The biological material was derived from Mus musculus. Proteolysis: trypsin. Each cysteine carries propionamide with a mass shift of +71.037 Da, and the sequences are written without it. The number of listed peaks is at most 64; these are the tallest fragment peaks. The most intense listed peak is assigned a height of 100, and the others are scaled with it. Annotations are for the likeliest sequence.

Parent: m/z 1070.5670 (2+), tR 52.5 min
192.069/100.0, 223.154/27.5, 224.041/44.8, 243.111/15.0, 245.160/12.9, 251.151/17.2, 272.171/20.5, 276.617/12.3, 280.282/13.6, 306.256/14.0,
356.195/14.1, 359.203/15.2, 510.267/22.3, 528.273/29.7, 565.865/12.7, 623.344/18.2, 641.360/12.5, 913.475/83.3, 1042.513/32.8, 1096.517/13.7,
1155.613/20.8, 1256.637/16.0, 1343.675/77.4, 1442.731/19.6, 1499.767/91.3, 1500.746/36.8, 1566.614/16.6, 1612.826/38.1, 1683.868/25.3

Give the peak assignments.
1499.767 = y14, 913.475 = y8, 1343.675 = y12, 1612.826 = y15, 1042.513 = y9, 528.273 = b6, 1683.868 = y16, 510.267 = b6-H2O, 1155.613 = y10, 272.171 = y2, 1442.731 = y13, 623.344 = b7-H2O, 1256.637 = y11, 359.203 = y3, 356.195 = b4, 641.360 = b7

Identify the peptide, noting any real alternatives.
{"LGGQTAIGVSTLEPEQSLSPR": "secure"}

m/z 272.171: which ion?
The identity of the m/z 272.171 peak is y2: the last 2 residues (PR), charge 1+.

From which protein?
FERM, ARHGEF and pleckstrin domain-containing protein 2 (Farp2, Q91VS8), residues 18 to 38.

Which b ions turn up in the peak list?
b4, b6 and b7.

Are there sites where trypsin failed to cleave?
None.